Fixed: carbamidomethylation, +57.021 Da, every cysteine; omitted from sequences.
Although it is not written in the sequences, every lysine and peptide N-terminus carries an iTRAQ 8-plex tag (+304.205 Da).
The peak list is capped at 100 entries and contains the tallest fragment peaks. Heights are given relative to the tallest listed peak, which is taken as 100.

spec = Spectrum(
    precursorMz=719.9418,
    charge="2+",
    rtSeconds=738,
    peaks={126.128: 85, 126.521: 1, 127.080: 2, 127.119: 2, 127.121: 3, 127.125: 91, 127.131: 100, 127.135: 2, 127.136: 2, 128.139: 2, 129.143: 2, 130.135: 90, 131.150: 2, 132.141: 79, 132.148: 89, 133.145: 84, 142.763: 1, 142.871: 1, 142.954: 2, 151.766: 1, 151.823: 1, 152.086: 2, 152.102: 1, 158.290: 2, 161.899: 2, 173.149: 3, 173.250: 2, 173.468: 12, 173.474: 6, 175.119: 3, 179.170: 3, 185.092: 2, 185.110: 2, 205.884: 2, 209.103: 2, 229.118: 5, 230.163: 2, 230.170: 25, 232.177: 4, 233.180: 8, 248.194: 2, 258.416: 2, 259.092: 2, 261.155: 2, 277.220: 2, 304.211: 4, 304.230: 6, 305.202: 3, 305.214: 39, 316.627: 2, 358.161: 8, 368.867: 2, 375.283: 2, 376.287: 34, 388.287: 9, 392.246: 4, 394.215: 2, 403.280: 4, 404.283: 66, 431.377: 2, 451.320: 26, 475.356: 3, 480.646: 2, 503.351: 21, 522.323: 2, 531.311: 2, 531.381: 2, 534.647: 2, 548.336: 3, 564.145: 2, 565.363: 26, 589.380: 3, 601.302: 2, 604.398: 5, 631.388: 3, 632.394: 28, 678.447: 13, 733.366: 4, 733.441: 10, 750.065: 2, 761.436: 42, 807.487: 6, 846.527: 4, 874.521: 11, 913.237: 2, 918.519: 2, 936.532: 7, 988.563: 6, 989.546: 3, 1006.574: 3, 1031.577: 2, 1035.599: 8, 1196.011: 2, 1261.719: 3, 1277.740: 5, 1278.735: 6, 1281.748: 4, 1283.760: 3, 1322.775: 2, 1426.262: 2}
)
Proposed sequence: VVEEINK
Est. probability: 99%
Modifications: only the fixed ones
Chemical formula: C50[13C]14H111N15[15N]2O19
Theoretical neutral mass: 1437.8653 Da
Error: +2.6 ppm
Matched intensity: 30%
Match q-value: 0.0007
Precursor neutral mass: 1437.869 Da
Order not shown by the fragments: none
Fragment annotation: intact tag at 305.214, int. VEE at 358.161, a1 at 376.287, b1 at 404.283, y1 at 451.320, a2 at 475.356, b2 at 503.351, y2-NH3 at 548.336, y2 at 565.363, a3 at 604.398, b3 at 632.394, y3 at 678.447, a4 at 733.441, b4 at 761.436, y4 at 807.487, a5 at 846.527, b5 at 874.521, y5-H2O at 918.519, y5 at 936.532, b6 at 988.563, y6 at 1035.599

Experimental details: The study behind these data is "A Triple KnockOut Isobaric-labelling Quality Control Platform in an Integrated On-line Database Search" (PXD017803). Derived from Saccharomyces cerevisiae. Protein cleavage by trypsin. Method used for fragmentation: HCD.